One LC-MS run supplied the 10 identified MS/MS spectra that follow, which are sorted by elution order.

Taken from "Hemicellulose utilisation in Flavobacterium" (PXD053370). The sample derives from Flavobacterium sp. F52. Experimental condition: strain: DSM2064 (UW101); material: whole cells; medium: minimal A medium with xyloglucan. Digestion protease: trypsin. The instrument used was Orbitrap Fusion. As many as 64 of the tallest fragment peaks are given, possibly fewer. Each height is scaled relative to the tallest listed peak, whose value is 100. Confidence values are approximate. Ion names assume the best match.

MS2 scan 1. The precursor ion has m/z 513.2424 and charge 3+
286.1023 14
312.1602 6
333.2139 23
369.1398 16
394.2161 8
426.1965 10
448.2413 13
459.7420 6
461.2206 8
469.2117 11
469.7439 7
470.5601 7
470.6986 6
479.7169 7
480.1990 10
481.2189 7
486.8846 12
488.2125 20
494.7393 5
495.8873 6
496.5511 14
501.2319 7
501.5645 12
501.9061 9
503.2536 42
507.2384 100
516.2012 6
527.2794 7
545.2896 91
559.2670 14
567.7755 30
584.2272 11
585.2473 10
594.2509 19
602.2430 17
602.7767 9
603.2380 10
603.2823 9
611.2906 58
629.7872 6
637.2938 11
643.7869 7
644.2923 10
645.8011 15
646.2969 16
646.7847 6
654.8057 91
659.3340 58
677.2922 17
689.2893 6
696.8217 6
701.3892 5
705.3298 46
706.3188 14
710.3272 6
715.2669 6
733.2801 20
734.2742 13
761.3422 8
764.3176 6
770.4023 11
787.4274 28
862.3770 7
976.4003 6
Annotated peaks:
333.21  y3 +VSK
448.24  y4 +D
545.29  y5 +P
659.33  y6 +N
787.43  y7 +K
394.22  y7(2+)
459.74  y8(2+) +M
503.25  y9(2+) +S
567.78  y10(2+) +E
611.29  y11(2+) +S
654.81  y12(2+) +S
705.33  y13(2+) +T
527.28  y5-H2O
770.40  y7-NH3
494.74  y9-NH3(2+)
559.27  y10-NH3(2+)
602.78  y11-NH3(2+)
645.80  y12-H2O(2+)
646.30  y12-NH3(2+)
696.82  y13-NH3(2+)
602.24  b6-H2O
733.28  b7-H2O
976.40  b9-NH3
488.21  b9-H2O(2+)
594.25  b11-H2O(2+)
643.79  b12-H2O(2+)
507.24  p-H2O(3+)
426.20  internal-NPDV
603.28  y11-NH3(2+) M+1
644.29  b12-H2O(2+) M+1
Peptide candidates:
1. QTSSESMKNPDVSK	confident
Theoretical neutral mass: 1536.7090 Da; Precursor mass error: -2.3 ppm; Order not fixed by the main ion series: V12-K14

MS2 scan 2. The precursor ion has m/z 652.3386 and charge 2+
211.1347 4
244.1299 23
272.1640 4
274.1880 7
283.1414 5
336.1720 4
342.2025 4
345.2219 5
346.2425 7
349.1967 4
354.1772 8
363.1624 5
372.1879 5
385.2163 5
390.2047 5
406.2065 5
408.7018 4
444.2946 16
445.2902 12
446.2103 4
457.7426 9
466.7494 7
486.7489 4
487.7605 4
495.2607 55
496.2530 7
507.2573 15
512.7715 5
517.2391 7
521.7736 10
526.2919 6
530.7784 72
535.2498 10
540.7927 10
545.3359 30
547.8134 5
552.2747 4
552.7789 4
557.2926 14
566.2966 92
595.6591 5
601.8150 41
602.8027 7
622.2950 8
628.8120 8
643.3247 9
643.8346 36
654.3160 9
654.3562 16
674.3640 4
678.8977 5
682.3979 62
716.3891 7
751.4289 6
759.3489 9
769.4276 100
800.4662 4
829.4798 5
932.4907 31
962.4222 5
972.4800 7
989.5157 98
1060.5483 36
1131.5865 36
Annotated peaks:
274.19  y2 +VR
345.22  y3 +A
444.29  y4 +V
545.34  y5 +T
682.40  y6 +H
769.43  y7 +S
385.22  y7(2+)
932.49  y8 +Y
466.75  y8(2+)
989.52  y9 +G
495.26  y9(2+)
1060.55  y10 +A
530.78  y10(2+)
1131.59  y11 +A
566.30  y11(2+)
601.82  y12(2+) +A
244.13  b3 +TAA
372.19  b5 +AG
535.25  b6 +Y
457.74  y8-H2O(2+)
972.48  y9-NH3
486.75  y9-NH3(2+)
521.77  y10-H2O(2+)
557.29  y11-H2O(2+)
354.18  b5-H2O
517.24  b6-H2O
507.26  a6
363.16  internal-AAGY
Peptide candidates:
1. TAAAGYSHTVAVR	confident
Theoretical neutral mass: 1302.6680 Da; Precursor mass error: -4.1 ppm; Order not fixed by the main ion series: V12-R13

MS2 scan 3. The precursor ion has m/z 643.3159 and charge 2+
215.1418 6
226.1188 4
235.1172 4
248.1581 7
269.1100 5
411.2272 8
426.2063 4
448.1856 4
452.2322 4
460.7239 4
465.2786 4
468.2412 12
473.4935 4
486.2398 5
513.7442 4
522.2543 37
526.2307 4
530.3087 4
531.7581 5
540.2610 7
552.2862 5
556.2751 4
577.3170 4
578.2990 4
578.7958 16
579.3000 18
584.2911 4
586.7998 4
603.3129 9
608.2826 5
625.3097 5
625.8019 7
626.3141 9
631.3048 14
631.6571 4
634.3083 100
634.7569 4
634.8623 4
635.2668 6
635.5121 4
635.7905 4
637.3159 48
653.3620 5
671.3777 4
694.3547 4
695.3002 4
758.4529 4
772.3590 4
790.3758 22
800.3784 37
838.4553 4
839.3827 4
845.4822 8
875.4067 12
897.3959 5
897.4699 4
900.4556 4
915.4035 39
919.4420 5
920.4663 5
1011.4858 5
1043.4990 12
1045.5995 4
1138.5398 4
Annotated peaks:
248.16  y2 +TK
411.23  y3 +Y
540.26  y4 +E
637.32  y5 +P
800.38  y6 +Y
915.40  y7 +D
1043.50  y8 +K
522.25  y8(2+)
578.80  y9(2+) +L
875.41  b7
897.40  y7-H2O
513.74  y8-NH3(2+)
468.24  b4-H2O
631.30  b5-H2O
634.31  p-H2O(2+)
579.30  y9(2+) M+1
Peptide candidates:
1. ELKDYPEYTK	confident
Theoretical neutral mass: 1284.6238 Da; Precursor mass error: -5.1 ppm; Order not fixed by the main ion series: T9-K10

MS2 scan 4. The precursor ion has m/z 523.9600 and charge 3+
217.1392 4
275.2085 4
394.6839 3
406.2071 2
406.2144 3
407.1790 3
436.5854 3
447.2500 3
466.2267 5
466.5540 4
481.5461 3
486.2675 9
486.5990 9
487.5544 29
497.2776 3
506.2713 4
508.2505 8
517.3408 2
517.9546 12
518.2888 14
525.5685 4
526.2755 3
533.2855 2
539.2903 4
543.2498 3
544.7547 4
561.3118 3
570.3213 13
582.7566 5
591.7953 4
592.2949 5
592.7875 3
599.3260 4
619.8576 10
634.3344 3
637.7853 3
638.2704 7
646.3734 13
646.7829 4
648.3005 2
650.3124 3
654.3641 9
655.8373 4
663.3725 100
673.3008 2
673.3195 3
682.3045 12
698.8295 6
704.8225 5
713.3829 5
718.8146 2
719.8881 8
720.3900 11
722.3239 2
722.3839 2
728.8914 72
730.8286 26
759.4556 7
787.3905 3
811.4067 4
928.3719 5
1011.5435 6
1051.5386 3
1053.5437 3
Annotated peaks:
275.21  y2 +KK
517.34  y4 +EI
646.37  y5 +E
759.46  y6 +I
1011.54  y8 +DH
506.27  y8(2+)
570.32  y9(2+) +K
619.86  y10(2+) +V
663.37  y11(2+) +S
728.89  y12(2+) +M
486.27  y12(3+)
811.41  b7
406.21  b7(2+)
1053.54  b9 +IE
591.80  b10(2+) +E
497.28  y8-H2O(2+)
561.31  y9-H2O(2+)
654.36  y11-H2O(2+)
719.89  y12-H2O(2+)
720.39  y12-NH3(2+)
217.14  a2
517.95  p-H2O(3+)
518.29  p-NH3(3+)
486.60  y12(3+) M+1
592.29  b10(2+) M+1
Peptide candidates:
1. IMSVKDHIEEIKK	confident
Theoretical neutral mass: 1568.8596 Da; Precursor mass error: -0.9 ppm; Order not fixed by the main ion series: D6-H7

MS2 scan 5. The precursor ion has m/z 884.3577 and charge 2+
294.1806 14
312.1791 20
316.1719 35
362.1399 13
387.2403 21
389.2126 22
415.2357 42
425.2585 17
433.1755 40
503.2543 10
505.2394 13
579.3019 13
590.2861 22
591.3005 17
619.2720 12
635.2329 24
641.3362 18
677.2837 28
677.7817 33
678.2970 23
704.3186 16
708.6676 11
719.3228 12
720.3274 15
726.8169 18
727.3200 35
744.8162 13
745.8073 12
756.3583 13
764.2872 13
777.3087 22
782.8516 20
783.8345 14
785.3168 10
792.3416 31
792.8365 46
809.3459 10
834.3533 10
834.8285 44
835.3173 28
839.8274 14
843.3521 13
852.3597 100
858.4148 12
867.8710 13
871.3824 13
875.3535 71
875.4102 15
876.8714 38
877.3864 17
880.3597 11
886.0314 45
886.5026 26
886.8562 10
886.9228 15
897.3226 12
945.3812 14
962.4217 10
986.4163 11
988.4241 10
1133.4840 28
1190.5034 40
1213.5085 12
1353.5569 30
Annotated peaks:
312.18  y2 +HR
425.26  y3 +I
641.34  y5 +TD
756.36  y6 +D
871.38  y7 +D
986.42  y8 +D
1133.48  y9 +F
777.31  y13(2+)
834.83  y14(2+) +D
362.14  b3 +VDM(ox)
433.18  b4 +A
635.23  b6 +SD
897.32  b8 +FD
764.29  b7-H2O
852.36  p-CH4SO(2+)
875.35  p-H2O(2+)
Peptide candidates:
1. VDM(ox)ASDFDDDTDIHR	confident
Theoretical neutral mass: 1766.7054 Da; Precursor mass error: -2.6 ppm; Order not fixed by the main ion series: S5-D6, T11-D12, H14-R15

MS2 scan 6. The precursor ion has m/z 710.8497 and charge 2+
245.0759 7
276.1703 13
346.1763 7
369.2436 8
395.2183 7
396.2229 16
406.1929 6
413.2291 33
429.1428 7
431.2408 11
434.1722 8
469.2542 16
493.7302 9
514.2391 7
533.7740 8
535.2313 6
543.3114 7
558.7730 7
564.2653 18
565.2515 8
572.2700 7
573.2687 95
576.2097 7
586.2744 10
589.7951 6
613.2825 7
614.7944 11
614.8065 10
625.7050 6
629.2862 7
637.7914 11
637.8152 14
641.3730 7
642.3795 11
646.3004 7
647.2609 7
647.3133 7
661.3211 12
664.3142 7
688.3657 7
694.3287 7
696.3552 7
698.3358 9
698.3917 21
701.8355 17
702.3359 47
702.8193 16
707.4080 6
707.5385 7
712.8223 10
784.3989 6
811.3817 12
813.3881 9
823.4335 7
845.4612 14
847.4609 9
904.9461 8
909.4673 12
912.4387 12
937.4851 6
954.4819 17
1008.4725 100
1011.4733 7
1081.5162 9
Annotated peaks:
469.25  y3 +FFR
1008.47  y8
573.27  y9(2+) +H
276.17  b2 +FK
413.23  b3 +H
564.27  y9-H2O(2+)
395.22  b3-H2O
346.18  b6-NH3(2+)
1081.52  b9-H2O
614.79  b10-H2O(2+)
702.34  p-NH3(2+)
245.08  internal-ED
Peptide candidates:
1. FKHPTPEDFFR	probable
Theoretical neutral mass: 1419.6935 Da; Precursor mass error: -6.1 ppm; Order not fixed by the main ion series: F1-K2, P4-D8, F9-R11

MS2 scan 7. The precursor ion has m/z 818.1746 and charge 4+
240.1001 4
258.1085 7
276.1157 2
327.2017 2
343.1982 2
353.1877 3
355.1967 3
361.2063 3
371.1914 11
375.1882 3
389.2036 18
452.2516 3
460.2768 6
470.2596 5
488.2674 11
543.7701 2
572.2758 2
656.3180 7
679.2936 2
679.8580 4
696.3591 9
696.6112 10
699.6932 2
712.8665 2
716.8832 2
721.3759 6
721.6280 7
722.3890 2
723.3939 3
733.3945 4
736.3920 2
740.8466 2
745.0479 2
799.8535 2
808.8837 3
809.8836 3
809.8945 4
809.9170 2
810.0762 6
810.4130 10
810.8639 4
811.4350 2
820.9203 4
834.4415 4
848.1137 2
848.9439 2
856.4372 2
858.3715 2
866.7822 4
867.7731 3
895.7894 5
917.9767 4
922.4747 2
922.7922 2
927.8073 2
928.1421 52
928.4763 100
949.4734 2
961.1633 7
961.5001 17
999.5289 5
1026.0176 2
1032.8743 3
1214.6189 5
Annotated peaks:
733.39  y7
834.44  y8 +T
949.47  y9 +D
543.77  y10(2+) +H
572.28  y11(2+) +G
656.32  y13(2+) +PA
712.87  y14(2+) +L
1214.62  y23(2+)
810.08  y23(3+)
866.78  y25(3+) +GI
895.79  y26(3+) +S
928.14  y27(3+) +P
961.16  y28(3+) +V
276.12  b3 +SST
389.20  b4 +I
488.27  b5 +V
258.11  b3-H2O
371.19  b4-H2O
470.26  b5-H2O
361.21  a4
460.28  a5
343.20  internal-QTL
355.20  internal-PSGI
452.25  internal-PSGIP
810.41  y23(3+) M+1
928.48  y27(3+) M+1
961.50  y28(3+) M+1
Peptide candidates:
1. SSTIVPSGIPVHRPMGQTLPAGHDTPVFGASR	probable
Theoretical neutral mass: 3268.6775 Da; Precursor mass error: -2.5 ppm; Order not fixed by the main ion series: S1-T3, G8-I9, P10-T18, P20-A21, P26-R32

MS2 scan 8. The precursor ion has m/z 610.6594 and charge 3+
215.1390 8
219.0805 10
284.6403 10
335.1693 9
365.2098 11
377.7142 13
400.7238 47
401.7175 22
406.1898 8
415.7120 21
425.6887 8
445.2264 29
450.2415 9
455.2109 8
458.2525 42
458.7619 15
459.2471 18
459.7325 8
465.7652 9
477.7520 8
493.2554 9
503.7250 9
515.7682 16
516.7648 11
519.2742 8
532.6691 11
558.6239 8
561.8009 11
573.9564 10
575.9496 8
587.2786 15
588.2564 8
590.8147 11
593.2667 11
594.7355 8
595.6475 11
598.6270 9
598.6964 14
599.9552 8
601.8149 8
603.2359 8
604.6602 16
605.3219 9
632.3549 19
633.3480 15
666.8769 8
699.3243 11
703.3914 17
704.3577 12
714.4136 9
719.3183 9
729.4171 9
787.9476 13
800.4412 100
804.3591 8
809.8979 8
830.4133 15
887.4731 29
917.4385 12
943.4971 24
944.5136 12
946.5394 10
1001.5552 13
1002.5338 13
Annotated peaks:
519.27  y4
632.35  y5 +I
703.39  y6 +A
800.44  y7 +P
400.72  y7(2+)
887.47  y8 +S
830.41  b7
415.71  b7(2+)
943.50  b8 +L
515.77  b9(2+) +S
284.64  b5-H2O(2+)
699.32  b6-H2O
590.81  b11-H2O(2+)
604.66  p-H2O(3+)
Peptide candidates:
1. ARDKDMLLSPAINMVR	probable
Theoretical neutral mass: 1828.9652 Da; Precursor mass error: -4.8 ppm; Order not fixed by the main ion series: A1-L7, N13-R16

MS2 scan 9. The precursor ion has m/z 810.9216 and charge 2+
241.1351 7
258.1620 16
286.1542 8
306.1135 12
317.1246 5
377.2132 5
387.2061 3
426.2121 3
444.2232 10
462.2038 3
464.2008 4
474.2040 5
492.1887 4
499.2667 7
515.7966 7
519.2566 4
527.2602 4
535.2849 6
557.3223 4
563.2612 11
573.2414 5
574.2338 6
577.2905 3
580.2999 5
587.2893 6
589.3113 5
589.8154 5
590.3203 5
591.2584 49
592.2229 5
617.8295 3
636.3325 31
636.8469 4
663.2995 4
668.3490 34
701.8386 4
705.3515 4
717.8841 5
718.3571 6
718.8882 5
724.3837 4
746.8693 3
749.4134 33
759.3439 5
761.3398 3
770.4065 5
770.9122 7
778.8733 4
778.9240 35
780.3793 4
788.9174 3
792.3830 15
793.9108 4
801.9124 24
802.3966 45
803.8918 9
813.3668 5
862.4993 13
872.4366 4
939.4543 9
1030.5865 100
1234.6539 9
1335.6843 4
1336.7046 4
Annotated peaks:
377.21  y3 +TTR
535.28  y5 +SA
636.33  y6 +T
749.41  y7 +L
862.50  y8 +L
1030.59  y10 +PA
515.80  y10(2+)
589.31  y11(2+) +M(ox)
1234.65  y12 +G
617.83  y12(2+)
1335.68  y13 +T
668.35  y13(2+)
717.88  y14(2+) +V
286.15  b2 +WV
387.21  b3 +T
444.22  b4 +G
591.26  b5 +M(ox)
759.34  b7 +PA
872.44  b8 +L
426.21  b4-H2O
527.26  b5-CH4SO
573.24  b5-H2O
258.16  a2
563.26  a5
778.92  p-CH4SO(2+)
801.91  p-H2O(2+)
306.11  internal-TGM(ox)
589.82  y11(2+) M+1
590.32  y11(2+) M+2
Peptide candidates:
1. WVTGM(ox)PALLTSATTR	confident
Theoretical neutral mass: 1619.8341 Da; Precursor mass error: -3.4 ppm; Order not fixed by the main ion series: P6-A7, S11-A12, T13-R15
Likely also present: FLGNSYFSQSSDLR/2 at m/z 810.88, with b5 519.26, y5 577.29, y6 705.35, y7 792.38, y8 939.45

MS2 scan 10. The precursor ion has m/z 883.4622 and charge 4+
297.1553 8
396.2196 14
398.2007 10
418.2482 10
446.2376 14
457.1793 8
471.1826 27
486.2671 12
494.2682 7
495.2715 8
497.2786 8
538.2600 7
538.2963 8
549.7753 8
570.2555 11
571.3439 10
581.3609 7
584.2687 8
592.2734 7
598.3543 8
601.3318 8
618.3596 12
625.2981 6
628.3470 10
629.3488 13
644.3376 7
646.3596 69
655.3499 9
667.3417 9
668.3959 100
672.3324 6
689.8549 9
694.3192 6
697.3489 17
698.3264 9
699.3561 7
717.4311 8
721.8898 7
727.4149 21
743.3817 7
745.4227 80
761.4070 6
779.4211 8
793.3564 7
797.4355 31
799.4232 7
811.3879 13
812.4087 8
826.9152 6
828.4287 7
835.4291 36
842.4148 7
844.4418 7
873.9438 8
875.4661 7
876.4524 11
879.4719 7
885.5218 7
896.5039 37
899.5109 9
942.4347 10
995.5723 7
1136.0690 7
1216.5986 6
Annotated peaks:
571.34  y5
668.40  y6 +P
797.44  y7 +E
896.50  y8 +V
995.57  y9 +V
879.47  y17(2+)
446.24  b5
646.36  b7 +SL
745.42  b8 +V
779.42  y7-H2O
761.41  y15-H2O(2+)
628.35  b7-H2O
727.41  b8-H2O
618.36  a7
717.43  a8
297.16  internal-PAGA
396.22  internal-PAGAV
471.18  internal-PGSND
584.27  internal-PGSNDL
Peptide candidates:
1. FGVAASLVPGSNDLINMSFAFTPAGAVVEPPVEVK	probable
Theoretical neutral mass: 3529.8167 Da; Precursor mass error: +0.8 ppm; Order not fixed by the main ion series: F1-A5, S6-L7, P9-S18, F19-A26, P31-K35